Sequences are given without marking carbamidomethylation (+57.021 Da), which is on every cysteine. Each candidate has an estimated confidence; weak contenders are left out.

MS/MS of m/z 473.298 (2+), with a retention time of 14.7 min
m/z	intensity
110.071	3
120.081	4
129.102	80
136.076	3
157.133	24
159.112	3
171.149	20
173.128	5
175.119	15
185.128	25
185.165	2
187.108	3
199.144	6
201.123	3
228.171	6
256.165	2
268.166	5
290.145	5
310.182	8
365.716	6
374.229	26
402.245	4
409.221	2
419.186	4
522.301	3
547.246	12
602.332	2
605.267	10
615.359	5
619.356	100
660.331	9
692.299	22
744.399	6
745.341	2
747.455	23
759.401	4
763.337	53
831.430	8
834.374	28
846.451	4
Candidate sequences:
1. VVKPIFSR (confidence 0.99)
PTMs: none | Calculated mass: 944.5807 Da | Explained intensity: 39% | Bonds covered: 5 of 7 | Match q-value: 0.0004 | Observed mass: 944.581 Da | Order taken from the database: F6-S7
Ion assignments: 175.119 y1, 409.221 y3, 522.301 y4, 619.356 y5, 310.182 y5^2, 747.455 y6, 374.229 y6^2, 199.144 b2, 602.332 y5-NH3, 365.716 y6-NH3^2, 171.149 a2, 120.081 imm(F)
Probably co-isolated: LAASWEDR [z=2] - 185.128 b2, 256.165 b3, 290.145 y2, 419.186 y3, 605.267 y4, 692.299 y5, 763.337 y6, 834.374 y7

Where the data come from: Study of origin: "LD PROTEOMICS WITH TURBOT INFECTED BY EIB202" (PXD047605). Species: Scophthalmus maximus. The sample: material: liver lipid droplets; time: 48 hours post-injection; treatment: PBS injection (control). The protein sample was treated with trypsin for digestion. The measurements used Q Exactive HF as the mass spectrometer and HCD for fragmentation.